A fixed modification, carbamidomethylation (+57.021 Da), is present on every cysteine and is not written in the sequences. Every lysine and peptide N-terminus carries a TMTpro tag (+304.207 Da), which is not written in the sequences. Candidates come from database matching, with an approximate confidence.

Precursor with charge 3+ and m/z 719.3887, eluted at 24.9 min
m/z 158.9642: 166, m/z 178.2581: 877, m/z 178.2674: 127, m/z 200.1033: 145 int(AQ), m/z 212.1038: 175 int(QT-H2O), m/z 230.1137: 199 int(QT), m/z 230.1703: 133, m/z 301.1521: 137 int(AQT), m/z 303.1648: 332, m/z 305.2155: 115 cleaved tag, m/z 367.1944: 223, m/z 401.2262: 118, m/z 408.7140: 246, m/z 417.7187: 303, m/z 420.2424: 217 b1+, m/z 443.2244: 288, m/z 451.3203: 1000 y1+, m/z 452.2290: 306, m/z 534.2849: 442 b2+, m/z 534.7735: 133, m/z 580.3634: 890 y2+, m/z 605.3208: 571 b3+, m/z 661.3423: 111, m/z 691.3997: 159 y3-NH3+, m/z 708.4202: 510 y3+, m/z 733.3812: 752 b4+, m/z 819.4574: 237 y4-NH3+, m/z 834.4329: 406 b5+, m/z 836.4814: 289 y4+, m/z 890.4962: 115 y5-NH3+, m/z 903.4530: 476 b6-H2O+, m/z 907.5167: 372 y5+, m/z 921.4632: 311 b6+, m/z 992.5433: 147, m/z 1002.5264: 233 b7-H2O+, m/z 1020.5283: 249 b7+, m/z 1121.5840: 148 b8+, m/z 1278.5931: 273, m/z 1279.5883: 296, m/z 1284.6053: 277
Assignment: DNAQTSVTQAQQEK
Posterior probability: 0.99
PTMs: only the fixed ones
Formula: C77[13C]14H152N22[15N]4O33
Bond coverage: 13 of 13
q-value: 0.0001
Source protein: Nuclear mitotic apparatus protein 1 (Numa1, E9Q7G0)
Position in protein: 626-639
Precursor neutral mass: 2155.144 Da
Stretches of unproven order: none

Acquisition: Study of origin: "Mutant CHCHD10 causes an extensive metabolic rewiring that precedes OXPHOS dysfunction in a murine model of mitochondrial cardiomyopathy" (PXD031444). The biological material was derived from Mus musculus. Experimental condition: material: heart. Proteolytic enzyme: trypsin. Instrument and fragmentation method: Orbitrap Fusion Lumos, HCD.